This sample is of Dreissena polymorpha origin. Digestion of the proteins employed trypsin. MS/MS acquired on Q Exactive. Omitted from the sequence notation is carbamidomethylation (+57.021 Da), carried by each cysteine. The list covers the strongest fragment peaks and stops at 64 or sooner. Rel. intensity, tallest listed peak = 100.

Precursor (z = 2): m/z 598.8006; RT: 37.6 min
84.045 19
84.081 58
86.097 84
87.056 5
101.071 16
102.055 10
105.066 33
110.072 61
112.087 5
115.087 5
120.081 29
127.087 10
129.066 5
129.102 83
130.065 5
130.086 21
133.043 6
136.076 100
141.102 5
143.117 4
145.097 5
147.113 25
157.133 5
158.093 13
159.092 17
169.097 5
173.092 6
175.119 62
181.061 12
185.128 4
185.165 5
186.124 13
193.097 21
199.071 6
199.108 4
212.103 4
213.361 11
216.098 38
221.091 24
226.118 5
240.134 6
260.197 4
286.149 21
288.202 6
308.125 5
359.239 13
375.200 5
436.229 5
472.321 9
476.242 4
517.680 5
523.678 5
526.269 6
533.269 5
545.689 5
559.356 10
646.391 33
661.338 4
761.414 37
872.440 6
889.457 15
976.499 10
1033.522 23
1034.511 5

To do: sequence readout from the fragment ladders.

The neutral mass calculated from the precursor m/z 598.8006 and charge 2+ is 1195.587 Da.

y fragments, read from the C-terminus, starting with one water and one proton (19.018):
y1 175.119: +156.101 = R
y2 288.202: +113.083 = L/I
y3 359.239: +71.037 = A
y4 472.321: +113.082 = L/I
y5 559.356: +87.035 = S
y6 646.391: +87.035 = S
y7 761.414: +115.023 = D
y9 976.499: +215.085 = a gap, perhaps N + T, or Q + S
y10 1033.522: +57.023 = G
MH+ - last y ion: 163.07 = Y

b-ion ladder, read starting at the N-terminus, from a single proton (1.007):
b2 221.091: +220.084 = a gap, perhaps G + Y
b3 308.125: +87.034 = S

Given the precursor mass, the b ion at 308.125 and the y ion at 761.414 break bonds that are 128.06 apart: Q

matched_peptide = YGSQDSSIALR; calculated_mass = 1195.583 Da. Caveat: nothing in these steps tells L from I.

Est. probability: 99%
Fragment assignments:
mz,ion
175.12,y1+
288.20,y2+
359.24,y3+
472.32,y4+
559.36,y5+
646.39,y6+
761.41,y7+
976.50,y9+
1033.52,y10+
221.09,b2+
308.13,b3+
158.09,y1-NH3+
872.44,y8-NH3+
436.23,y8-H2O++
193.10,a2+
157.13,internal-IA-CO
185.13,internal-IA
216.10,internal-SQ
84.05,imm(Q-NH3)
86.10,imm(L/I)
101.07,imm(Q)
112.09,imm(R-NH3)
136.08,imm(Y)